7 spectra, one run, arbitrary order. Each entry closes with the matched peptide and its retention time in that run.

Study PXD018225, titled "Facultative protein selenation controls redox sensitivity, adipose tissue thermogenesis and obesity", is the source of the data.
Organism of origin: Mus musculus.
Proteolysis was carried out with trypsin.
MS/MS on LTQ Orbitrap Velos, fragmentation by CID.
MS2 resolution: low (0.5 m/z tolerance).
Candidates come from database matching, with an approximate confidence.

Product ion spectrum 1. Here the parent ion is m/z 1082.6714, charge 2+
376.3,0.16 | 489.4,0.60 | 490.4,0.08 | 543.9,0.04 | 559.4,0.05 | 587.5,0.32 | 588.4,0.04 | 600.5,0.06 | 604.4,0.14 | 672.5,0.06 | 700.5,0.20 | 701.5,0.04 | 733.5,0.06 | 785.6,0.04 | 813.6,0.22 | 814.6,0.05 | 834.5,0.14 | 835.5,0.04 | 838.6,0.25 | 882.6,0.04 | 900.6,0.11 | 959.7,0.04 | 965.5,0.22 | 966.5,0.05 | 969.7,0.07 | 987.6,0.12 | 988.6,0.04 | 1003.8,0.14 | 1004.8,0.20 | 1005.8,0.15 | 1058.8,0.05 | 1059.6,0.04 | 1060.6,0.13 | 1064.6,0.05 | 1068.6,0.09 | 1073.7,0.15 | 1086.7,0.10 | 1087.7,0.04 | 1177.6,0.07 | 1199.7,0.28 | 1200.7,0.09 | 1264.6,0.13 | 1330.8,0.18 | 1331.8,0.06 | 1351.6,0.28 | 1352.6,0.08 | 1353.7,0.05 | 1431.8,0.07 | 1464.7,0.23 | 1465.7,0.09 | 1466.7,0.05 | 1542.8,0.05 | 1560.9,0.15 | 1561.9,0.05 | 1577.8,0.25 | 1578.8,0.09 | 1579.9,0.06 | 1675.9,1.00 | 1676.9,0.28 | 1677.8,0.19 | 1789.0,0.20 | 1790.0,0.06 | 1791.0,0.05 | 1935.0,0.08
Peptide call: [TMT6plex]-K[TMT6plex]IISSVIMTEDIK[TMT6plex] [very strong, 99%]
Peak annotations: 376.3 y_1 | 489.4 y_2 | 490.4 y_2 isotope | 543.9 b_6(2+) | 559.4 a_1 | 587.5 b_1 | 588.4 b_1 isotope | 600.5 b_7(2+) | 604.4 y_3 | 672.5 a_2 | 700.5 b_2 | 701.5 b_2 isotope | 733.5 y_4 | 785.6 a_3 | 813.6 b_3 | 814.6 b_3 isotope | 834.5 y_5 | 835.5 y_5 isotope | 838.6 b_11(2+) | 882.6 b_4-18 | 900.6 b_4 | 959.7 a_5 | 965.5 y_6 | 966.5 y_6 isotope | 969.7 b_5-18 | 987.6 b_5 | 988.6 b_5 isotope | 1058.8 a_6 | 1060.6 y_7-18 | 1073.7 parent-18(2+) | 1086.7 b_6 | 1087.7 b_6 isotope | 1177.6 y_8 | 1199.7 b_7 | 1200.7 b_7 isotope | 1264.6 y_9 | 1330.8 b_8 | 1331.8 b_8 isotope | 1351.6 y_10 | 1352.6 y_10 isotope | 1431.8 b_9 | 1464.7 y_11 | 1465.7 y_11 isotope | 1542.8 b_10-18 | 1560.9 b_10 | 1561.9 b_10 isotope | 1577.8 y_12 | 1578.8 y_12 isotope | 1675.9 b_11 | 1676.9 b_11 isotope | 1789.0 b_12 | 1790.0 b_12 isotope
RT (min): 66.1

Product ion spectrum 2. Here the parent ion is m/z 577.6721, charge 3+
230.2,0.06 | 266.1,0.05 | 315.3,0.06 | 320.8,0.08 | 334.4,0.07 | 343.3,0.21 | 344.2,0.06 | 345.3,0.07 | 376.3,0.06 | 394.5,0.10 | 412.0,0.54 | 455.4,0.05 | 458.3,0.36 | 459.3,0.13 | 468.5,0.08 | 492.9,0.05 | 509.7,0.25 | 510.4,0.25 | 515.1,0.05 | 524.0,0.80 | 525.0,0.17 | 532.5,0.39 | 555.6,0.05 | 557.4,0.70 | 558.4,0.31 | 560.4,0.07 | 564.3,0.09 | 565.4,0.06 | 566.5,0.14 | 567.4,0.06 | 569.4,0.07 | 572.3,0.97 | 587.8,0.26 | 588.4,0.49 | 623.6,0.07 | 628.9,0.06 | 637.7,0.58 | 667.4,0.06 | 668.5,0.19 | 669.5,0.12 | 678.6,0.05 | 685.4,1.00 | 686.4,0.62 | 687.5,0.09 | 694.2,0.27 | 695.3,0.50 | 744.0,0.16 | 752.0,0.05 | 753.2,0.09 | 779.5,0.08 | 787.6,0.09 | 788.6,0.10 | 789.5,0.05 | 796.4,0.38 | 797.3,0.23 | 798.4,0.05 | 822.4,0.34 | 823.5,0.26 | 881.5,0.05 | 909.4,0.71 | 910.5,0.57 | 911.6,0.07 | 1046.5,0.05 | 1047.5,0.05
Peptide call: [TMT6plex]-LPC[Nethylmaleimide]QLHQVIVAR [very strong, 99%]
Peak annotations: 315.3 a_1 | 343.3 b_1 | 345.3 y_3 | 412.0 y_7(2+) | 458.3 y_4 | 459.3 y_4 isotope | 468.5 y_8(2+) | 524.0 b_6(2+) | 532.5 y_9(2+) | 557.4 y_5 | 558.4 y_5 isotope | 587.8 b_7(2+) | 637.7 b_8(2+) | 668.5 b_3 or y_6-17 | 685.4 y_6 | 694.2 b_9(2+) | 695.3 y_11(2+) | 796.4 b_4 | 797.3 b_4 isotope | 822.4 y_7 | 881.5 a_5 | 909.4 b_5 | 1046.5 b_6
RT (min): 51.0

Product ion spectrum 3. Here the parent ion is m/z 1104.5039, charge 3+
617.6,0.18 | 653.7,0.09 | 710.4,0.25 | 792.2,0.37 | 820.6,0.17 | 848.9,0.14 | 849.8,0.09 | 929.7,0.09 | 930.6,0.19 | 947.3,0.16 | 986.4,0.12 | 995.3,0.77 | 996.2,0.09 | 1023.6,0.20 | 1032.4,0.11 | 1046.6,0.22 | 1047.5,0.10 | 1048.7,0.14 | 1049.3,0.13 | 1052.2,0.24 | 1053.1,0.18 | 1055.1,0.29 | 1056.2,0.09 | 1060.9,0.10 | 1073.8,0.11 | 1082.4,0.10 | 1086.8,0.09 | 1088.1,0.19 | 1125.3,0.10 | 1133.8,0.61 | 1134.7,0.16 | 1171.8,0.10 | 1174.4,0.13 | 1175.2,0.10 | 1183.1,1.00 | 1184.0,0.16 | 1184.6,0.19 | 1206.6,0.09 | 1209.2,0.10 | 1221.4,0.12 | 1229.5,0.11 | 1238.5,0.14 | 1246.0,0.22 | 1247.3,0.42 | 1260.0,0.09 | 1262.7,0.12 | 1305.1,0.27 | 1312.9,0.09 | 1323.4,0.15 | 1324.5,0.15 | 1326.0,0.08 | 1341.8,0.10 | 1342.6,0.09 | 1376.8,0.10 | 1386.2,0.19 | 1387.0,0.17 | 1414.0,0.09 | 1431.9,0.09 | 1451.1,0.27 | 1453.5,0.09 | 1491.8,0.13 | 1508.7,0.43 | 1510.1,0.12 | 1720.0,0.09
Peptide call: [TMT6plex]-ATMK[TMT6plex]DDLADYGGYEGGYVQDYEDFM [very strong, 99%]
Peak annotations: 617.6 b_7(2+) | 792.2 b_10(2+) | 820.6 b_11(2+) | 930.6 b_13(2+) or y_7-17 | 947.3 y_7 | 995.3 b_14(2+) | 1023.6 b_15(2+) | 1046.6 y_8 | 1047.5 y_8 isotope | 1052.2 b_16(2+) | 1133.8 b_17(2+) | 1174.4 b_18-18(2+) | 1183.1 b_18(2+) | 1238.5 b_19-18(2+) | 1247.3 b_19(2+) | 1305.1 b_20(2+) or b_8 | 1386.2 b_21(2+) | 1451.1 b_22(2+)
RT (min): 100.5

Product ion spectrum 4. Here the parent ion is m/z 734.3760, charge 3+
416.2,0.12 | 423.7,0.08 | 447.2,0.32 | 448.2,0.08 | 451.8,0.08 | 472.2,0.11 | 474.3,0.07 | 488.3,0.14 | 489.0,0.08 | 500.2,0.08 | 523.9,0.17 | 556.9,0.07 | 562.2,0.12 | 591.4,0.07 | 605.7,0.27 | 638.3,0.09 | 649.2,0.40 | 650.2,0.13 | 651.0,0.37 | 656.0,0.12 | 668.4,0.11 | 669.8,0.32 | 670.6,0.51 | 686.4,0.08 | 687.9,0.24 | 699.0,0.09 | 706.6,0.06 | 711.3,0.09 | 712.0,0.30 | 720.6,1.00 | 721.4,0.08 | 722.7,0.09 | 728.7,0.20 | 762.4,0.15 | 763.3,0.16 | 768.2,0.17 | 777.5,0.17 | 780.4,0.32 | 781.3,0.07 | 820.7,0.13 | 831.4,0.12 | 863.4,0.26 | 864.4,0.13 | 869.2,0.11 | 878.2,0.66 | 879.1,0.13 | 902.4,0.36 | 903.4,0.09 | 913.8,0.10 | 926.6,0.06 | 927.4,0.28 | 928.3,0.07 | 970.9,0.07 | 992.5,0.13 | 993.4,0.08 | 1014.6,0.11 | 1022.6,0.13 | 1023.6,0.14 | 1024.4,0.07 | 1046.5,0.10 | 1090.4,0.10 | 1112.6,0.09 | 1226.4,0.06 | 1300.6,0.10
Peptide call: [TMT6plex]-FREIAEAYETLSDANSR [very strong, 99%]
Peak annotations: 447.2 y_4 | 448.2 y_4 isotope | 523.9 b_7(2+) | 562.2 y_5 | 649.2 y_6 | 650.2 y_6 isotope | 669.8 b_9(2+) | 711.3 b_10-18(2+) | 720.6 b_10(2+) | 762.4 y_7 | 820.7 b_12(2+) | 863.4 y_8 | 864.4 y_8 isotope | 878.2 b_13(2+) | 913.8 b_14(2+) | 970.9 b_15(2+) | 992.5 y_9 | 993.4 y_9 isotope | 1046.5 b_7 | 1226.4 y_11
RT (min): 66.5

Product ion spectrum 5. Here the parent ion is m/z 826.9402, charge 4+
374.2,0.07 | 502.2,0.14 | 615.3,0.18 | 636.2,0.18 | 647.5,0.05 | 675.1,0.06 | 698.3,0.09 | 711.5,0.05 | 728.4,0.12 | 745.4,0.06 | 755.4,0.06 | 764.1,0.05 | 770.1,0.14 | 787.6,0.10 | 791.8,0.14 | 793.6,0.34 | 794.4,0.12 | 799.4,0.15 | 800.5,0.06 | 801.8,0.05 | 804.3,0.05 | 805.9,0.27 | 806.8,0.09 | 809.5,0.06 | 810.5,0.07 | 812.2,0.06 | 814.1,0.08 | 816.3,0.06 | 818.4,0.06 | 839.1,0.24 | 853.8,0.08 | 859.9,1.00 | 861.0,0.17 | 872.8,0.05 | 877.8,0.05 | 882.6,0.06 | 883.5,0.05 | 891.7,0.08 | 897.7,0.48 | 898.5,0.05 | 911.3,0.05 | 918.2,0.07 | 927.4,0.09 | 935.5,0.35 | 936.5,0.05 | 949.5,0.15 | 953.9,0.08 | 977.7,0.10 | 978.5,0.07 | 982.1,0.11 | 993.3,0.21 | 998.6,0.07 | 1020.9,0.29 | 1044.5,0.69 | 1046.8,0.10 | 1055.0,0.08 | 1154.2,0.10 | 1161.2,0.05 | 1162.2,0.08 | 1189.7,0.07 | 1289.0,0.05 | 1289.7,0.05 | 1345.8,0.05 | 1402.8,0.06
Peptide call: [TMT6plex]-FGGGGDAGSK[TMT6plex]GPMVSAQESQAQAILQQAR [very strong, 99%]
Peak annotations: 374.2 y_3 | 502.2 y_4 | 615.3 y_5 | 728.4 y_6 | 799.4 y_7 | 800.5 y_7 isotope | 805.9 y_15-18(2+) | 839.1 b_14(2+) or y_22(3+) | 882.6 b_15(2+) | 918.2 b_16(2+) | 927.4 y_8 | 935.5 b_9 | 936.5 b_9 isotope | 982.1 b_17(2+) | 998.6 y_9 | 1046.8 b_18(2+) | 1154.2 b_20(2+) | 1189.7 b_21(2+) | 1345.8 b_24(2+)
RT (min): 59.0

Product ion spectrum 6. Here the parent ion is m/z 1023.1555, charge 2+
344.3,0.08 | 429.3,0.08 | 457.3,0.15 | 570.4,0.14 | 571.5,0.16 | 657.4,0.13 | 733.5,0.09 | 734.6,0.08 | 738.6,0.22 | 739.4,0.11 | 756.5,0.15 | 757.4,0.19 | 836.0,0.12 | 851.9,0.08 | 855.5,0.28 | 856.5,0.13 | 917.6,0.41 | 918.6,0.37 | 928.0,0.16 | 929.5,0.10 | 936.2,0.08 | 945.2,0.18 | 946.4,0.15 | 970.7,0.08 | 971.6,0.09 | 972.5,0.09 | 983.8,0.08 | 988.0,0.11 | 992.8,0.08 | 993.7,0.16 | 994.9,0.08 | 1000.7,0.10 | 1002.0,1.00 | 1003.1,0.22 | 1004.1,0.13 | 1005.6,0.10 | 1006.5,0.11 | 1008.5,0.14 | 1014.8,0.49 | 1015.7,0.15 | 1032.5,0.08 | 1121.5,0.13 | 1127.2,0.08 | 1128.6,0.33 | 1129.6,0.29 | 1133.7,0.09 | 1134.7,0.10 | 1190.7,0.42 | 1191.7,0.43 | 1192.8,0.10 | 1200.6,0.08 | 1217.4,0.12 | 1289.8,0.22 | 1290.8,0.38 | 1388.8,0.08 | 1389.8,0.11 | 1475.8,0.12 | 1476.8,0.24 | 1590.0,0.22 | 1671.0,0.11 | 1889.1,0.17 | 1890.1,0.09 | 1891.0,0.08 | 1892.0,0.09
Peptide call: [TMT6plex]-NILSVVGTDALK[TMT6plex]K[TMT6plex] [very strong, 99%]
Peak annotations: 344.3 b_1 | 429.3 a_2 | 457.3 b_2 | 570.4 b_3 | 657.4 b_4 | 733.5 y_2 | 738.6 y_10(2+) or b_5-18 | 756.5 b_5 | 855.5 b_6 | 856.5 b_6 isotope | 917.6 y_4 | 1032.5 y_5 | 1128.6 b_9 | 1129.6 b_9 isotope | 1133.7 y_6 | 1190.7 y_7 | 1289.8 y_8 | 1388.8 y_9 | 1475.8 y_10
RT (min): 70.2

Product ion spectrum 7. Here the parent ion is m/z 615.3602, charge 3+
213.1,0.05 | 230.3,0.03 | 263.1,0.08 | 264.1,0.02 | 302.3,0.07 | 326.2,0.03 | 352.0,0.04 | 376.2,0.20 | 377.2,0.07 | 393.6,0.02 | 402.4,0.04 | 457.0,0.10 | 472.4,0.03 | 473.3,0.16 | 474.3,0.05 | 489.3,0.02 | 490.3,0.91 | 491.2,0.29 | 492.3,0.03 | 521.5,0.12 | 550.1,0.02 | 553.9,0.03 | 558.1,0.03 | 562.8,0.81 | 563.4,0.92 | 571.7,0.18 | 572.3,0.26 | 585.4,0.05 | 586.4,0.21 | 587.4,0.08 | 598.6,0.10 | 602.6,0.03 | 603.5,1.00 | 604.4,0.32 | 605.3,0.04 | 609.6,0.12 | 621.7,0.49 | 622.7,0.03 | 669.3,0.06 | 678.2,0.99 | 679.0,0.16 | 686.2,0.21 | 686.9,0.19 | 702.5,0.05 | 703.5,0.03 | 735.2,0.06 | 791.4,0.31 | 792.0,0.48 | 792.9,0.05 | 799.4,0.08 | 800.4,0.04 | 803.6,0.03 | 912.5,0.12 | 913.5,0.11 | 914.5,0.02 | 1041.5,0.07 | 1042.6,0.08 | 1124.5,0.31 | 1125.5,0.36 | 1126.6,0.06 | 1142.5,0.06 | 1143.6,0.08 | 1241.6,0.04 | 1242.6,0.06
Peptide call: [TMT6plex]-LVEC[Nethylmaleimide]LETVLNK[TMT6plex] [very strong, 99%]
Peak annotations: 302.3 y_3(2+) | 376.2 y_1 | 377.2 y_1 isotope | 402.4 y_5(2+) | 457.0 b_5(2+) | 472.4 y_2-18 | 473.3 y_2-17 | 474.3 y_2-17 isotope | 490.3 y_2 | 491.2 y_2 isotope | 521.5 b_6(2+) | 562.8 b_7-18(2+) | 571.7 b_7(2+) | 585.4 y_3-18 | 586.4 y_3-17 | 587.4 y_3-17 isotope | 603.5 y_3 | 604.4 y_3 isotope | 609.6 parent-18(3+) | 621.7 b_8(2+) | 678.2 b_9(2+) | 702.5 y_4 | 703.5 y_4 isotope | 799.4 b_4 | 800.4 b_4 isotope | 803.6 y_5 | 912.5 b_5 | 1041.5 b_6 | 1142.5 b_7 | 1241.6 b_8
RT (min): 139.2